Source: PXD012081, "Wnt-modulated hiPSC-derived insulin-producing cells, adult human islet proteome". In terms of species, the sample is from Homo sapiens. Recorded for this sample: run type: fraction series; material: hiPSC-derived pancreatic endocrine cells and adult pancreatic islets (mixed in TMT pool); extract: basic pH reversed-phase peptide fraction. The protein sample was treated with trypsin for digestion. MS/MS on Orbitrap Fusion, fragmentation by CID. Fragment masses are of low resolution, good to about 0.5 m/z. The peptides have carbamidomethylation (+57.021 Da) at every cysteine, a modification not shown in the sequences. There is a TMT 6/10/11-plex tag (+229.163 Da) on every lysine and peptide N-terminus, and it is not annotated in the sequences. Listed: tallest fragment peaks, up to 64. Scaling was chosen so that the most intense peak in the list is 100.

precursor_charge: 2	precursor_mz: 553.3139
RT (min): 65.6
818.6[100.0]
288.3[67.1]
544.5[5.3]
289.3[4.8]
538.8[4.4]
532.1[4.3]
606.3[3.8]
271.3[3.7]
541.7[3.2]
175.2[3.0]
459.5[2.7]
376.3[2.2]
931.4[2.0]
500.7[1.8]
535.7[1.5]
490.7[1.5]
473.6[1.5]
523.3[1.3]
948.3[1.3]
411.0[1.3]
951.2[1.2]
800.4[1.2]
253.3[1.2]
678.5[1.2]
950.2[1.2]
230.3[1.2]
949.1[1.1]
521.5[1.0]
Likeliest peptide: TQFPDLR (fairly confident, 90%)
PTMs: only the fixed ones
Elemental formula: C47[13C]4H81N12[15N]O14
Monoisotopic mass: 1104.6130 Da
Mass error: +0.2 ppm
Intensity explained: 83%
From protein: Helicase SRCAP (SRCAP, Q6ZRS2)
Location: 2030-2036
Taxon: Homo sapiens
Precursor neutral mass: 1104.613 Da
Residues whose order the peaks leave open: T1-Q2, P4-D5
Fragment annotation: b5 = 818.6 | y2 = 288.3 | precursor-H2O 2+ = 544.5 | b3 = 606.3 | y2-NH3 = 271.3 | y1 = 175.2 | b2 = 459.5 | b6 = 931.4